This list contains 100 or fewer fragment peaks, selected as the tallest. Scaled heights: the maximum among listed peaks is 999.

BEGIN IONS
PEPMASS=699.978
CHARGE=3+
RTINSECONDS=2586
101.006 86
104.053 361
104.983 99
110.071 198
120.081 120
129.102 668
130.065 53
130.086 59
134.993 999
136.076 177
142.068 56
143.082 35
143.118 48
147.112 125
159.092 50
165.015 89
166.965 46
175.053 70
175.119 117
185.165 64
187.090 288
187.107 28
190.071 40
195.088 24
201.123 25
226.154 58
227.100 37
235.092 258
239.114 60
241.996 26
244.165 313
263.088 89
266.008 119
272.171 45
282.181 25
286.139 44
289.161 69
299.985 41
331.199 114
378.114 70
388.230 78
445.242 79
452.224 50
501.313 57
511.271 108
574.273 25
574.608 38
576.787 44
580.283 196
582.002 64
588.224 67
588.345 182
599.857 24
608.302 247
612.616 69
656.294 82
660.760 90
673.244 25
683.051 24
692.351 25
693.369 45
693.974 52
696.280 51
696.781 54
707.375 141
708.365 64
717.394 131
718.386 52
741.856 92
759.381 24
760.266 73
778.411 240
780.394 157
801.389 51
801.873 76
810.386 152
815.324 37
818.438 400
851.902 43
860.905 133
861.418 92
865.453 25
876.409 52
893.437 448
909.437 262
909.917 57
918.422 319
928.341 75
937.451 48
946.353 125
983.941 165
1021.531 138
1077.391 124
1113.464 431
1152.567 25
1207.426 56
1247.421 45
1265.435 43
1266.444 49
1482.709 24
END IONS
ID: MMDTHGSWMKDAVYNSPK
Confidence: 99%
Close rivals: -
Modifications: none
Molecular formula: C90H136N24O28S3
Calculated monoisotopic mass: 2096.9118 Da
Intensity explained: 54%
Protein's organism: Homo sapiens
Observed mass: 2096.912 Da
Order taken from the database: none
Peak labels: y1 at 147.112, y2 at 244.165, y3 at 331.199, y4 at 445.242, y5 at 608.302, y6 at 707.375, y7 at 778.411, y8 at 893.437, y9 at 1021.531, y9++ at 511.271, y10 at 1152.567, y10++ at 576.787, y13 at 1482.709, y13++ at 741.856, y14++ at 810.386, y15++ at 860.905, y15+++ at 574.273, y16++ at 918.422, y16+++ at 612.616, y17++ at 983.941, y17+++ at 656.294, b2 at 263.088, b3 at 378.114, b6 at 673.244, b7 at 760.266, b8 at 946.353, b9 at 1077.391, b11++ at 660.760, b12++ at 696.280, y1-H2O at 129.102, y1-NH3 at 130.086, y2-H2O at 226.154, y8-NH3 at 876.409, y14-H2O++ at 801.389, y14-NH3++ at 801.873, y15-H2O++ at 851.902, y16-NH3++ at 909.917, b8-H2O at 928.341, a2 at 235.092, prec-H2O+++ at 693.974, HG internal at 195.088, TH internal at 239.114, DAV internal at 286.139, M immonium at 104.053, H immonium at 110.071, Y immonium at 136.076, W immonium at 159.092, y15+++ M+1 at 574.608, b12++ M+1 at 696.781

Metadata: The specimen is from Homo sapiens. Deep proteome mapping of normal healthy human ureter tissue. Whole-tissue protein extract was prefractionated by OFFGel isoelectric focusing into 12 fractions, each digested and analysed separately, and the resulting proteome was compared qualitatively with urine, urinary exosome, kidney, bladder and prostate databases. Conditions of this sample: run type: fraction series; material: ureter tissue; clinical group: healthy; extract: whole tissue protein extract, OFFGel isoelectric focusing prefractionation, tryptic digest; method: Q Exactive, 120 min reversed-phase gradient, DDA; fraction: OFFGel fraction 7. For digestion, trypsin was used. Which fragmentation method? HCD.